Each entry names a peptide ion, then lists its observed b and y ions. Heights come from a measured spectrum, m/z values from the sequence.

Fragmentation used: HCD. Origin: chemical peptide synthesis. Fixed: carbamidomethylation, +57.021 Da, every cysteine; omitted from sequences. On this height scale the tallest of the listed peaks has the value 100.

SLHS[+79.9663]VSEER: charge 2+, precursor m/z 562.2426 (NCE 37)
175.119:100 (y1)
201.123:8 (b2)
304.162:66 (y2)
338.182:39 (b3)
433.204:17 (y3)
462.185:77 (y7 2+)
520.236:41 (y4)
619.305:63 (y5)
786.303:19 (y6)

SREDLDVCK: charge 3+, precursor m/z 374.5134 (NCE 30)
147.113:8 (y1)
203.610:2 (y3 2+)
244.140:6 (b2)
244.609:6 (b4 2+)
307.143:45 (y2)
373.183:8 (b3)
406.212:19 (y3)
488.210:100 (b4)
521.239:29 (y4)
601.294:10 (b5)
716.321:8 (b6)

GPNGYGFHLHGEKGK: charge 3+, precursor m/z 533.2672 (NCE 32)
147.113:27 (y1)
155.081:39 (b2)
204.134:24 (y2)
269.124:5 (b3)
326.146:3 (b4)
328.180:5 (y6 2+)
332.229:14 (y3)
453.251:22 (y8 2+)
518.293:31 (y5)
526.785:11 (y9 2+)
555.296:51 (y10 2+)
636.828:32 (y11 2+)
655.352:41 (y6)
665.339:97 (y12 2+)
693.299:4 (b7)
722.360:100 (y13 2+)
768.436:11 (y7)
905.495:10 (y8)
1109.585:4 (y10)

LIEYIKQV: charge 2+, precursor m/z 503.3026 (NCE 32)
118.086:23 (y1)
227.175:94 (b2)
246.145:35 (y2)
356.218:27 (b3)
374.240:100 (y3)
487.324:32 (y4)
519.281:25 (b4)
632.365:16 (b5)
650.387:38 (y5)
779.430:89 (y6)
888.519:8 (b7)
892.514:18 (y7)

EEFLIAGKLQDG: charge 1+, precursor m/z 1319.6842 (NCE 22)
519.245:11 (b4)
560.304:11 (y5)
617.325:52 (y6)
632.329:16 (b5)
688.362:51 (y7)
703.366:20 (b6)
760.388:17 (b7)
801.446:15 (y8)
888.483:28 (b8)
1001.567:89 (b9)
1061.599:15 (y10)
1129.625:66 (b10)
1244.652:100 (b11)

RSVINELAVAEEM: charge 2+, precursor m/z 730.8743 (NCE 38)
150.058:43 (y1)
244.140:1 (b2)
279.101:10 (y2)
343.209:3 (b3)
350.193:20 (b6 2+)
406.735:21 (b7 2+)
408.144:1 (y3)
442.253:18 (b8 2+)
456.293:8 (b4)
479.181:1 (y4)
491.788:2 (b9 2+)
570.336:10 (b5)
699.378:70 (b6)
812.462:30 (b7)
883.500:100 (b8)
982.568:32 (b9)
1053.605:19 (b10)
1182.648:18 (b11)
1311.690:3 (b12)

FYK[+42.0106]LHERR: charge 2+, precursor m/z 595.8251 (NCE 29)
175.119:100 (y1)
311.139:8 (b2)
331.220:100 (y2)
355.706:13 (y5 2+)
440.759:13 (y6 2+)
481.245:82 (b3)
522.291:32 (y7 2+)
594.329:11 (b4)
597.322:10 (y4)
731.388:16 (b5)
860.430:86 (b6)
1016.531:54 (b7)

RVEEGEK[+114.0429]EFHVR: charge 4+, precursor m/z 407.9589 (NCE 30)
175.119:26 (y1)
193.113:1 (b3 2+)
206.127:14 (y3 2+)
256.177:61 (b2)
257.635:1 (b4 2+)
274.187:39 (y2)
279.661:26 (y4 2+)
344.182:6 (y5 2+)
353.517:17 (y7 3+)
372.525:4 (y8 3+)
385.219:100 (b3)
411.246:41 (y3)
465.251:33 (y6 2+)
514.262:34 (b4)
529.773:28 (y7 2+)
536.257:2 (b8 2+)
558.315:46 (y4)
571.283:28 (b5)
622.805:2 (y9 2+)
687.357:36 (y5)
700.326:16 (b6)
929.495:3 (y6)